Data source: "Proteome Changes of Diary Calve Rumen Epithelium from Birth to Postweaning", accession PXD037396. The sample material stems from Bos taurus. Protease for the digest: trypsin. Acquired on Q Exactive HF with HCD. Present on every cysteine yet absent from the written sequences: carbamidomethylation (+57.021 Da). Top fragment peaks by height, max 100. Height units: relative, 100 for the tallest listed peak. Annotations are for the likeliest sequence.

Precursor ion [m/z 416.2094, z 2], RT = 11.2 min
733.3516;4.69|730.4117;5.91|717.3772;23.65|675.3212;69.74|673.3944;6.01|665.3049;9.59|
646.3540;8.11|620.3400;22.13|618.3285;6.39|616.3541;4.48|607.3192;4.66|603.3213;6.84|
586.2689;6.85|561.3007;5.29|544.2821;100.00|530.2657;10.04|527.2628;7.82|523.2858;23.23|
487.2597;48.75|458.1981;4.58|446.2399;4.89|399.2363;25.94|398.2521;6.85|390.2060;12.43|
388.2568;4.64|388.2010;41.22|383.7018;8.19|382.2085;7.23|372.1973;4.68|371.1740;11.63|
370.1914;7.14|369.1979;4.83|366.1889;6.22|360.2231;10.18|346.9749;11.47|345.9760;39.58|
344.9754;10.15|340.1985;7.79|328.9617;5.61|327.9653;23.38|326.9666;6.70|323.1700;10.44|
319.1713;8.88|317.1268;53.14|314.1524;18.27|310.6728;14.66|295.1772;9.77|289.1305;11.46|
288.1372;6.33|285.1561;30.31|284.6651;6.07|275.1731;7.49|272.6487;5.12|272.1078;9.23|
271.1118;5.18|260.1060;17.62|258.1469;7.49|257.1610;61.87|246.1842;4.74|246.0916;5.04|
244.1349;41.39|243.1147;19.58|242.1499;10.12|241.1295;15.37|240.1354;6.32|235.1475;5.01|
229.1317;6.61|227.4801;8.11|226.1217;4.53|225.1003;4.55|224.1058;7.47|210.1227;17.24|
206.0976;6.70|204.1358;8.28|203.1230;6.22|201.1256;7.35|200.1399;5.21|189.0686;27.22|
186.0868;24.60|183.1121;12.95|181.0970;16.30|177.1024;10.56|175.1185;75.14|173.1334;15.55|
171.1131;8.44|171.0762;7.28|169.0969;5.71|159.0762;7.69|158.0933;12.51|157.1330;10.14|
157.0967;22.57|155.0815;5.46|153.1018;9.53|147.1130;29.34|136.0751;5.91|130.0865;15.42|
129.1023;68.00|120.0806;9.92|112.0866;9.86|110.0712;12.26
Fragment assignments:
175.1185	y1 +R
319.1713	y3 +GS
390.2060	y4 +A
487.2597	y5 +P
244.1349	y5++
544.2821	y6 +G
675.3212	y7 +M
157.0967	b2 +GV
288.1372	b3 +M
158.0933	y1-NH3
372.1973	y4-H2O
129.1023	a2
112.0866	R-NH3 immonium
Putative peptide: GVMGPAGSR, probability 99%
Modified residues: none; Matched intensity: 31%; Bond coverage: 6 of 8; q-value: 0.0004; Source protein: Collagen alpha-2(I) chain (COL1A2, P02465); Location: 413-421; Measured neutral mass: 830.404 Da; Termini: one end was not made by the enzyme; Order not fixed by the main ion series: G1-V2, G7-S8